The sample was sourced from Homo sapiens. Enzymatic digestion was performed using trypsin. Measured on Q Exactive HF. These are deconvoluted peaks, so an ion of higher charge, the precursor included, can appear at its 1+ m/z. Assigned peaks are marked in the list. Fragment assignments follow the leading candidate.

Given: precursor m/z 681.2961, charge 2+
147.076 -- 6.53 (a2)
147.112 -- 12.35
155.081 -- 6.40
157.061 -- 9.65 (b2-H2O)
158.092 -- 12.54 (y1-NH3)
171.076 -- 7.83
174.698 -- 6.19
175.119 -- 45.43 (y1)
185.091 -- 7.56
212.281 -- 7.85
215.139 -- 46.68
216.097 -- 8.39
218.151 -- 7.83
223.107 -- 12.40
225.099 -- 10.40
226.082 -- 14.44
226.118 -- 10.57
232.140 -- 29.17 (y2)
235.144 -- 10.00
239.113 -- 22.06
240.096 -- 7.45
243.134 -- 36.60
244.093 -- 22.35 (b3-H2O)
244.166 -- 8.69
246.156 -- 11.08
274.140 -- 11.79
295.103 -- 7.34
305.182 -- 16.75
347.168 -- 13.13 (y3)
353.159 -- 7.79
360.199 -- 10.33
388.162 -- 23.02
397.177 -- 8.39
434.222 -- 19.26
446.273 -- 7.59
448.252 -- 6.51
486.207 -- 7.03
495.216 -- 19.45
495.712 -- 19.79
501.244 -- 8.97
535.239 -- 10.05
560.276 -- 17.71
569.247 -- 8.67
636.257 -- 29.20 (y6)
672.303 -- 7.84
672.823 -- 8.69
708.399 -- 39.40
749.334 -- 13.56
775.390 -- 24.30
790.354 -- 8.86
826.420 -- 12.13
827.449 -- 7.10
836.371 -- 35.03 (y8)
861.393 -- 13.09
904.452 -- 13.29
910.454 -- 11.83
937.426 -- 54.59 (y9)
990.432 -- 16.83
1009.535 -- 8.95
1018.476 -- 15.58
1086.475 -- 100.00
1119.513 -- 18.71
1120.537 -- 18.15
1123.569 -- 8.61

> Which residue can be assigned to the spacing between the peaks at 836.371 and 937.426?
A difference of 101.055 is observed; it matches threonine (T), residue mass 101.048.

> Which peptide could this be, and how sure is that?
SSSYTSISSDDGR (prob. 99%)

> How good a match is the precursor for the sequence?
The calculated m/z equals 681.2944; accordingly, the error equals +2.5 ppm.

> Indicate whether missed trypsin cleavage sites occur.
Zero missed sites.